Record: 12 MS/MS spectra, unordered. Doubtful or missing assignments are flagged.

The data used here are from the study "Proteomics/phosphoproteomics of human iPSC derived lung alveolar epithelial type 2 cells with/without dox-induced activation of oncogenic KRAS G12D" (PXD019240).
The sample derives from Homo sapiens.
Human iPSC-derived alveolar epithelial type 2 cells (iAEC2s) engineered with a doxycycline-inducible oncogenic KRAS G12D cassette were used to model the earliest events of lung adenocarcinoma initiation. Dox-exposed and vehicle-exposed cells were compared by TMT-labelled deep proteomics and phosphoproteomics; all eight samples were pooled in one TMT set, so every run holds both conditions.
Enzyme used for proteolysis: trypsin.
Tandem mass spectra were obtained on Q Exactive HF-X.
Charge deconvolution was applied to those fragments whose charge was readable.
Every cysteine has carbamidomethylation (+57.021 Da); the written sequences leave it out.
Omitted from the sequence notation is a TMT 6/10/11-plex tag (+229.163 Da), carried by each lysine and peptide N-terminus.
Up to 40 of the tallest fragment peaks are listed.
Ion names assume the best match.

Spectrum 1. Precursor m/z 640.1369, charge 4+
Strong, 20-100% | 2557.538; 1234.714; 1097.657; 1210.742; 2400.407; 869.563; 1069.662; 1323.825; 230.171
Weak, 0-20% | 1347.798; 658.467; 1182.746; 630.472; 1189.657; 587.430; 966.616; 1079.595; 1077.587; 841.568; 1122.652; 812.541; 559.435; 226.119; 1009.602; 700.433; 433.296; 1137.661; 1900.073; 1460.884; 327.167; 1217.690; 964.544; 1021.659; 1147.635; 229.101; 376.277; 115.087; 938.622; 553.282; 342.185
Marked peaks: nothing assigned
Best hit: unassigned

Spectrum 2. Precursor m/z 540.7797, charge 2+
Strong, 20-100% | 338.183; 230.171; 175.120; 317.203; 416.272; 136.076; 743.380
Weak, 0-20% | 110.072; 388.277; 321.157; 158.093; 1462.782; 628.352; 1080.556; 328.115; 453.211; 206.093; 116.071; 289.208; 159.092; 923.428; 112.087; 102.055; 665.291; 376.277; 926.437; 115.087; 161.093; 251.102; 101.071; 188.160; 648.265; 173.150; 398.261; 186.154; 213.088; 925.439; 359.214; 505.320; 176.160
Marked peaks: R-NH3 immonium 112.087, Y immonium 136.076, y1-NH3 158.093, y1 175.120, internal PD 213.088, cleaved tag 230.171, a1 289.208, b1 317.203, y2-NH3 321.157, internal PDD 328.115, y2 338.183, a2 388.277, b2-H2O 398.261, b2 416.272, y3 453.211, b4 628.352, y5-NH3 648.265, y5 665.291, b5 743.380, precursor 1080.556
Best hit: SVPDDYR - more likely than not, 70%

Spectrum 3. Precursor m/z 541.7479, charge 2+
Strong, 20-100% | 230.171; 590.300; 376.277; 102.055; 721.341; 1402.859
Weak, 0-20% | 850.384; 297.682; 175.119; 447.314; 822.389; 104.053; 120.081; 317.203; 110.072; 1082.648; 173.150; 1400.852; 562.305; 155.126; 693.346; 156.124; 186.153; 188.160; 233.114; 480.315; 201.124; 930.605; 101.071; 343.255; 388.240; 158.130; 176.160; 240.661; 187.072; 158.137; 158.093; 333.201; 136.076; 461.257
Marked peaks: E immonium 102.055, M immonium 104.053, cleaved tag 230.171, y2 233.114, b1 317.203, b3 461.257, a4 562.305, b4 590.300, a5 693.346, b5 721.341, a6 822.389, b6 850.384
Best hit: SSGEMEVD - more likely than not, 75%

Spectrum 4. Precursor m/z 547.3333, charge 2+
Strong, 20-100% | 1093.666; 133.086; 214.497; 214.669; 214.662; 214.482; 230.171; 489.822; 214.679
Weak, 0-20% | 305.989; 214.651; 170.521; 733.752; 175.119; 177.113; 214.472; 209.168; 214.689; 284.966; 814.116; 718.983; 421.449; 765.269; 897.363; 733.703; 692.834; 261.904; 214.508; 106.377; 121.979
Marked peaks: nothing assigned
Best hit: not identified

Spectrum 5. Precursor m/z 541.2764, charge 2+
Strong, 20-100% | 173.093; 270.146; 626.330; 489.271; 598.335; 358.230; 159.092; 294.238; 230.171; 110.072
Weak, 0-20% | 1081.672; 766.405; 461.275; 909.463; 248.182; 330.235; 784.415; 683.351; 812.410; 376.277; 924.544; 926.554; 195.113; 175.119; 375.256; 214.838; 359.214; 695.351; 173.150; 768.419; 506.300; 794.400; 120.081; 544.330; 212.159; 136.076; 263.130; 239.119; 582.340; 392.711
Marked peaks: H immonium 110.072, W immonium 159.092, y2 173.093, internal PP 195.113, cleaved tag 230.171, y3 270.146, a1 330.235, b1 358.230, a2 461.275, b2 489.271, a3 598.335, b3 626.330, a4 784.415, b4-H2O 794.400, b4 812.410, b5 909.463
Best hit: QMHWPPG - less likely, 35%

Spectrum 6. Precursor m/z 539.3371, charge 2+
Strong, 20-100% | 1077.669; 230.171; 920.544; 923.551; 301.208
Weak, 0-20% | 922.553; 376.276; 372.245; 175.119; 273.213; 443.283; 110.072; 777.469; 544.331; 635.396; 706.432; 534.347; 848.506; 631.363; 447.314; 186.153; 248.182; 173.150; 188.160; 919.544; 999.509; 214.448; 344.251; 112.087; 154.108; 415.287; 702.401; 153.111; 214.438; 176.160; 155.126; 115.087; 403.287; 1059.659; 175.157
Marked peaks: cleaved tag 230.171, a1 273.213, b1 301.208, a2 344.251, b2 372.245, y1 376.276, a3 415.287, b3 443.283, y2 447.314, y3 534.347, b4 544.331, b5 631.363, y4 635.396, b6 702.401, y5 706.432, y6 777.469, precursor 1077.669
Best hit: AAATSAK - highly likely, 90%
Theoretical neutral mass: 1076.6596 Da
Bonds covered: 6 of 6

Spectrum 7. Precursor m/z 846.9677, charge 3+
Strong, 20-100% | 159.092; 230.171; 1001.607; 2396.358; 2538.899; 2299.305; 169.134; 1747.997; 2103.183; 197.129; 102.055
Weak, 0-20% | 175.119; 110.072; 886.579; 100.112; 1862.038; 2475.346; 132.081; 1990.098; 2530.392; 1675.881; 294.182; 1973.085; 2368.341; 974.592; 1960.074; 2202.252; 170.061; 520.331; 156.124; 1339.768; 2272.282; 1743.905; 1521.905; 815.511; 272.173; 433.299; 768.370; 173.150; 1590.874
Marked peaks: nothing assigned
Best hit: unidentified

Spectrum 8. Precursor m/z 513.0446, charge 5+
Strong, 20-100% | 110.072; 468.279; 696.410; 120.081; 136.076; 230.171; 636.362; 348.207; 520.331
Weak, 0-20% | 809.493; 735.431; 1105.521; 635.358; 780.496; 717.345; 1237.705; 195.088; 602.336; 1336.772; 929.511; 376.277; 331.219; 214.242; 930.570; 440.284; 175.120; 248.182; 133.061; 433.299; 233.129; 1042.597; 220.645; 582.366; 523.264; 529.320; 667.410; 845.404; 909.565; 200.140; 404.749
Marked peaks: nothing assigned
Best hit: none found

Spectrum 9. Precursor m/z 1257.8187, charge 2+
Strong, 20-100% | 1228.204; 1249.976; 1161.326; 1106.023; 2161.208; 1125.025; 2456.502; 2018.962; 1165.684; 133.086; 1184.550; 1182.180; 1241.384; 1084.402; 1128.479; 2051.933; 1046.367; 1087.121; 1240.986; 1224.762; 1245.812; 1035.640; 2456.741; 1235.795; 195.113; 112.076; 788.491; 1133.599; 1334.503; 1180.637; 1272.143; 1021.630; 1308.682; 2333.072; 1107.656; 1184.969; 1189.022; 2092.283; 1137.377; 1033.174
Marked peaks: nothing assigned
Best hit: IRPLTQGTKQSKLK - about even, 60%

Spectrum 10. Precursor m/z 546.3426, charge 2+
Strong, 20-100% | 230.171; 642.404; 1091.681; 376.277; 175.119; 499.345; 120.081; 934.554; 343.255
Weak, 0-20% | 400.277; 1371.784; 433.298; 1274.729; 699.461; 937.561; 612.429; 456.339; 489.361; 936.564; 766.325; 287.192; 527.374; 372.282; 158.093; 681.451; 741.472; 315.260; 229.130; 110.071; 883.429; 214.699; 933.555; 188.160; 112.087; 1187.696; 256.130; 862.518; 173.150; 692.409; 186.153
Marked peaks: R-NH3 immonium 112.087, F immonium 120.081, y1-NH3 158.093, y1 175.119, y2-NH3 229.130, cleaved tag 230.171, b1 287.192, a2 372.282, b2 400.277, b3 499.345, b4 612.429, b5-H2O 681.451, y6 692.409, b5 699.461, precursor 1091.681
Best hit: GIVISFAR - highly likely, 85%
Theoretical neutral mass: 1090.6702 Da
Bonds covered: 6 of 7

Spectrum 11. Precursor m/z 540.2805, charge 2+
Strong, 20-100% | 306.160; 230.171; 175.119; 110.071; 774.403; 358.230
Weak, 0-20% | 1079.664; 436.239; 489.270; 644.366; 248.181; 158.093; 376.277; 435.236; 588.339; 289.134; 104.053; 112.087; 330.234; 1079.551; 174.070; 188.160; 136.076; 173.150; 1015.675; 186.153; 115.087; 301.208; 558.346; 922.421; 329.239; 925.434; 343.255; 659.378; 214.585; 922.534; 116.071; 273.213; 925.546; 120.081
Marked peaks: M immonium 104.053, R-NH3 immonium 112.087, y1-NH3 158.093, y1 175.119, cleaved tag 230.171, y2-NH3 289.134, y2 306.160, a1 330.234, b1 358.230, b2 489.270, b3 588.339, b4 659.378, b5 774.403, precursor 1079.551
Best hit: QMVADMR - highly likely, 85%
Theoretical neutral mass: 1078.5466 Da
Bonds covered: 6 of 6

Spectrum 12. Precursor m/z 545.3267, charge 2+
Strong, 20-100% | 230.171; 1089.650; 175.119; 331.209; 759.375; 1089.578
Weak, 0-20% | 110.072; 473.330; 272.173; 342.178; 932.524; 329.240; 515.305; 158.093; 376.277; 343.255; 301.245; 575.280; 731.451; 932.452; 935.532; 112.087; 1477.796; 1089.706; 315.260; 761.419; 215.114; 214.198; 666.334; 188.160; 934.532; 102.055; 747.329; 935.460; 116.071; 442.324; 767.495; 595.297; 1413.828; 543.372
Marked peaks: R-NH3 immonium 112.087, y1-NH3 158.093, y1 175.119, cleaved tag 230.171, a1 301.245, b1 329.240, y3-NH3 342.178, b2 442.324, b3 543.372, b5 731.451, y7 761.419, precursor 1089.650
Best hit: VLTTSPSR - more likely than not, 70%